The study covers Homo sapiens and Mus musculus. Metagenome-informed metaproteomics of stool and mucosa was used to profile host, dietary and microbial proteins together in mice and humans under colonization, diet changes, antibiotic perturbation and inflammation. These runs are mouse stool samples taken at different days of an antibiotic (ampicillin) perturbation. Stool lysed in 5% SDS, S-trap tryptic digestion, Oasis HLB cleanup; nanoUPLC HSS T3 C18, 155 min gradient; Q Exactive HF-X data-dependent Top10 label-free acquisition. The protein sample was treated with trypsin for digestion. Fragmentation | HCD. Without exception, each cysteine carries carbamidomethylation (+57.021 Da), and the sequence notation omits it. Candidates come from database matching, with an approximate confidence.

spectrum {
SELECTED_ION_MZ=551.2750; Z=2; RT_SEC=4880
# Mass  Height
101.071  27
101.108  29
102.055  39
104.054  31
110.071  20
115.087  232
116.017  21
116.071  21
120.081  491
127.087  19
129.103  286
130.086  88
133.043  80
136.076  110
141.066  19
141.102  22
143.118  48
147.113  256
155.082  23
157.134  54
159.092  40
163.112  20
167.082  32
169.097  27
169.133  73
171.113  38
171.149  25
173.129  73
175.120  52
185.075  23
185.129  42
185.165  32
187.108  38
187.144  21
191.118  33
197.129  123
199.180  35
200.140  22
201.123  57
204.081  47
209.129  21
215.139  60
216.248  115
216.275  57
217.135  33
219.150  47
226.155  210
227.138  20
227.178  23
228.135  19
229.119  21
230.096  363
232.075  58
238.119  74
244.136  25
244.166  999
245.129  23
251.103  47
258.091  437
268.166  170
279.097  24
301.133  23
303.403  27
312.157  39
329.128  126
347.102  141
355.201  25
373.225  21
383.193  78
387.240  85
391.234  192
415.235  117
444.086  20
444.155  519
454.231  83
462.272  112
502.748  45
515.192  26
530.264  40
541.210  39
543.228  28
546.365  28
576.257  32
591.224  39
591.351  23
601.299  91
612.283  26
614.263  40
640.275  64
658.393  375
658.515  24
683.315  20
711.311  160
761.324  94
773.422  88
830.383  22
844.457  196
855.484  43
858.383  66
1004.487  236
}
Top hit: PCADPVAFPK
Est. probability: 0.99
Formula: C50H76N12O14S
Precursor mass error: +2.7 ppm
Share of listed intensity explained: 73%
Bond coverage: 9 of 9
Peptide ends: one end was not made by the enzyme
Order not shown by the fragments: none
Fragment assignments:
mz,ion
101.108,imm(K)
120.081,imm(F)
129.103,y1-H2O
130.086,y1-NH3
133.043,imm(C(cam))
143.118,int(VA-CO)
147.113,y1
169.133,int(PV-CO)
171.113,int(VA)
197.129,int(PV)
204.081,int(CA-CO)
217.135,int(FP-CO)
226.155,y2-H2O
227.138,y2-NH3
230.096,a2
232.075,int(CA)
244.166,y2
245.129,int(FP)
258.091,b2
268.166,int(PVA)
301.133,a3
312.157,int(DPV)
329.128,b3
347.102,int(CAD)
373.225,y3-H2O
383.193,int(ADPV)
391.234,y3
415.235,int(PVAF)
444.155,b4
462.272,y4
502.748,y9++
541.210,b5
612.283,a6
640.275,b6
658.393,y6
683.315,a7
711.311,b7
773.422,y7
830.383,a8
844.457,y8
858.383,b8
1004.487,y9